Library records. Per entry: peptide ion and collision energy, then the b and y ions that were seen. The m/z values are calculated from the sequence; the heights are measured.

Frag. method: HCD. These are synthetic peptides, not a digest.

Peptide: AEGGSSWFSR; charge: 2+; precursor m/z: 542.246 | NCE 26
175.12: 59 <y1>
201.09: 651 <b2>
258.11: 74 <b3>
262.15: 104 <y2>
315.13: 43 <b4>
341.67: 12 <y5 2+>
385.19: 12 <y6 2+>
402.16: 21 <b5>
409.22: 162 <y3>
442.21: 58 <y8 2+>
506.73: 40 <y9 2+>
595.30: 131 <y4>
682.33: 172 <y5>
769.36: 110 <y6>
826.38: 104 <y7>
883.41: 999 <y8>
1012.45: 23 <y9>

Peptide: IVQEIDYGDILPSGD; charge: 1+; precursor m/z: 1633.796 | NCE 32
213.16: 165 <b2>
341.22: 516 <b3>
375.15: 535 <y4>
470.26: 999 <b4>
488.24: 164 <y5>
583.34: 282 <b5>
698.37: 274 <b6>
861.44: 144 <b7>
918.46: 65 <b8>
1033.48: 228 <b9>
1146.57: 70 <b10>

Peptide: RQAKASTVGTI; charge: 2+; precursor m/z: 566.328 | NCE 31
132.10: 297 <y1>
233.15: 644 <y2>
285.17: 88 <b2>
290.17: 298 <y3>
321.69: 141 <b6 2+>
356.20: 233 <b3>
372.21: 127 <b7 2+>
388.73: 90 <y8 2+>
389.24: 104 <y4>
421.75: 708 <b8 2+>
450.26: 199 <b9 2+>
484.30: 395 <b4>
500.78: 999 <b10 2+>
555.34: 346 <b5>
642.37: 293 <b6>
743.42: 448 <b7>
842.48: 861 <b8>
899.51: 681 <b9>

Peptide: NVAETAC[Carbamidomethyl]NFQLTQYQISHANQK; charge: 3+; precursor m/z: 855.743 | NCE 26
147.11: 73 <y1>
214.12: 385 <b2>
285.16: 175 <b3>
414.20: 61 <b4>
684.34: 100 <y6>
779.90: 66 <y13 2+>
853.44: 75 <y14 2+>
910.46: 73 <y15 2+>
990.47: 350 <y16 2+>
1025.99: 362 <y17 2+>
1076.52: 456 <y18 2+>
1088.55: 75 <y9>
1141.04: 326 <y19 2+>
1176.56: 999 <y20 2+>
1317.65: 73 <y11>

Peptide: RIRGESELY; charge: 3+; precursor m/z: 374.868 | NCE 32
182.08: 332 <y1>
213.65: 22 <b3 2+>
242.16: 11 <b4 2+>
270.19: 10 <b2>
295.17: 8 <y2>
306.68: 122 <b5 2+>
350.20: 166 <b6 2+>
414.72: 999 <b7 2+>
426.29: 7 <b3>
471.26: 50 <b8 2+>
483.32: 4 <b4>
612.36: 8 <b5>
699.39: 12 <b6>
828.43: 28 <b7>